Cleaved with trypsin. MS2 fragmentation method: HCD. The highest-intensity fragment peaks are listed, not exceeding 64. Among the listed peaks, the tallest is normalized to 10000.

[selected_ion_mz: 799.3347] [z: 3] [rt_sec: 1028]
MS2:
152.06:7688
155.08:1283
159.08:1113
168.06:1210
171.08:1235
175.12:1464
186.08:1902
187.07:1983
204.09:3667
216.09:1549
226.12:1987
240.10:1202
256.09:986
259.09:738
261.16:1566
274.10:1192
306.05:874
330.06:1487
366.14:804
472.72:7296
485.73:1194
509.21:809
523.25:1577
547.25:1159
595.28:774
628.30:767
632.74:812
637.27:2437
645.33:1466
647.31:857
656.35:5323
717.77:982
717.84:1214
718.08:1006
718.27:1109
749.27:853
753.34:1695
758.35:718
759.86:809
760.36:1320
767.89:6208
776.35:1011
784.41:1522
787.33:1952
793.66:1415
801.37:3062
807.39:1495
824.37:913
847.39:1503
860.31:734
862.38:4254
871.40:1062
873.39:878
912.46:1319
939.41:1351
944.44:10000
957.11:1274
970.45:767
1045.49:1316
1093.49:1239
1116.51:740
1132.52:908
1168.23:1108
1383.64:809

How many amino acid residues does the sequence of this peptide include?
The peptide has 22 residues.

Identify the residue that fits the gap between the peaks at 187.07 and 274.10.
The step is 87.03; serine (S) has residue mass 87.03 and matches it.

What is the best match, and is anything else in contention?
GESMNTEESNQGSTPSDQQQNK (prob. 99%)

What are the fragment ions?
944.44: y8, 472.72: y8(2+), 187.07: b2, 523.25: y9(2+), 261.16: y2, 847.39: y7, 645.33: y5, 793.66: prec-17(3+), 939.41: y17(2+), 760.36: y6, 1045.49: y9, 274.10: b3, 159.08: a2, 256.09: b3-18, 824.37: y15(2+), 1132.52: y10, 749.27: b7, 595.28: y11(2+), 628.30: y5-17, 860.31: b8-18

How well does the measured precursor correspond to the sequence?
Taking 799.3349 as the calculated m/z, the error equals -0.3 ppm.

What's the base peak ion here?
That's y8 at m/z 944.44, in other words the last 8 residues (PSDQQQNK), charge 1+.

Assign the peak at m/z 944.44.
m/z 944.44 corresponds to y8, i.e. the last 8 residues (PSDQQQNK), charge 1+.